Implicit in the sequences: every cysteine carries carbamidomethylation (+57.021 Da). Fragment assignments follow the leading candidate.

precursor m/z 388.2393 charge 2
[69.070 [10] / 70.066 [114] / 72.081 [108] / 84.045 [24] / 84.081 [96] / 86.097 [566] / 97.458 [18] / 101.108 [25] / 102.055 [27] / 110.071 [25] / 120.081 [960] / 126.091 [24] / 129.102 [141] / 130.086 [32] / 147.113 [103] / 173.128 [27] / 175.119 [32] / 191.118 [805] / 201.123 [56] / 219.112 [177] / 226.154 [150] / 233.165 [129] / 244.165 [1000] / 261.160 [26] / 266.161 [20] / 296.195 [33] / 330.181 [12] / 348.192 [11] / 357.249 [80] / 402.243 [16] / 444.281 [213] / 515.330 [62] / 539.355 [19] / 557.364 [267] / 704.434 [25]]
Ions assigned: {"immonium P": 70.066, "immonium K-NH3": 84.081, "immonium L/I": 86.097, "immonium K": 101.108, "immonium F": 120.081, "y1-H2O": 129.102, "y1-NH3": 130.086, "y1": 147.113, "IS-CO internal": 173.128, "a2": 191.118, "IS internal": 201.123, "b2": 219.112, "y2-H2O": 226.154, "FI-CO internal": 233.165, "y2": 244.165, "FI internal": 261.160, "FIS-H2O internal": 330.181, "FIS internal": 348.192, "y3": 357.249, "y4": 444.281, "y5-H2O": 539.355, "y5": 557.364, "y6": 704.434}
Leading candidate: AFISLPK (very high, 99%)
Elemental formula: C38H62N8O9
Monoisotopic mass: 774.4640 Da
Matched intensity: 93%
Protein: 40S ribosomal protein S4 (110676232, Q1HRS6)
Location: 234-240
Organism: Aedes aegypti
Observed mass: 774.464 Da
Stretches of unproven order: none

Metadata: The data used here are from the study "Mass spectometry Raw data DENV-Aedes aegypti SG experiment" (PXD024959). Organisms in this study: Aedes aegypti and Dengue virus. The study looks for Aedes aegypti salivary gland proteins that bind dengue virus particles. Sucrose-purified DENV2 virions were incubated with or without salivary gland extract, re-purified on a sucrose gradient and analysed by LC-MS/MS in three biological replicates. Candidate binders were then tested by RNAi in cells and mosquitoes. Proteins were proteolysed with trypsin.